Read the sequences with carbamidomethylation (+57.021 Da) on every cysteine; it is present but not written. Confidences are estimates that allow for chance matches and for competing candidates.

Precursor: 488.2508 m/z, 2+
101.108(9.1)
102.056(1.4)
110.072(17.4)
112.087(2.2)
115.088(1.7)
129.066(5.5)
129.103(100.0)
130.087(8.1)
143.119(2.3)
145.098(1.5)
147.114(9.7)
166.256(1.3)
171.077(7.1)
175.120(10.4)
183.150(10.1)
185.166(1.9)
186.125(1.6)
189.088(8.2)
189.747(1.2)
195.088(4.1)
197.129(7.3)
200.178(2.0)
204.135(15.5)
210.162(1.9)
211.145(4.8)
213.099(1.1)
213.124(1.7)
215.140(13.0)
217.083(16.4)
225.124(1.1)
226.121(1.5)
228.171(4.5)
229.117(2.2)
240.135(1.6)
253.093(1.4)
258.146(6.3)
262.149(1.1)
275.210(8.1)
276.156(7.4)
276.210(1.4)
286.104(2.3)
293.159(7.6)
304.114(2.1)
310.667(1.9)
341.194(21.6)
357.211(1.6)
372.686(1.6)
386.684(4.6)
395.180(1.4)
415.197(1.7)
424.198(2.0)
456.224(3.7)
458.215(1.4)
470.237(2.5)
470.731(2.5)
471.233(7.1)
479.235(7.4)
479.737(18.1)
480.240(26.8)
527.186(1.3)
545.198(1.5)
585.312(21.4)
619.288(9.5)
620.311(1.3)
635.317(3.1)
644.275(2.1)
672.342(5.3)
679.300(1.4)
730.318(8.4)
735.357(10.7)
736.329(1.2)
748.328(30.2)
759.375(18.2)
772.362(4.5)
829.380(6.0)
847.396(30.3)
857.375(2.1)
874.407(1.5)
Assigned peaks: 147.114 is y1 +K, 204.135 is y2 +G, 341.194 is y3 +H, 456.224 is y4 +D, 619.288 is y5 +Y, 748.328 is y6 +E, 847.396 is y7 +V, 424.198 is y7^2, 228.171 is b2 +KV, 357.211 is b3 +E, 772.362 is b6 +YDH, 386.684 is b6^2, 829.380 is b7 +G, 415.197 is b7^2, 129.103 is y1-18, 130.087 is y1-17, 186.125 is y2-18, 730.318 is y6-18, 210.162 is b2-18, 211.145 is b2-17, 101.108 is a1, 200.178 is a2, 479.235 is precursor-18^2, 479.737 is precursor-17^2, 545.198 is internal EYDH, 102.056 is immonium E, 110.072 is immonium H
Rank 1: KVEYDHGK
ID confidence: 0.99
Also possible: n/a
Modifications: none
Monoisotopic mass: 974.4821 Da
Taxon: Homo sapiens

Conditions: The sample is from Homo sapiens. Conditions of this sample: material: cell line; clinical group: cervical cancer; strain: ME180C13. Proteolytic enzyme: trypsin. Spectra were acquired by HCD fragmentation.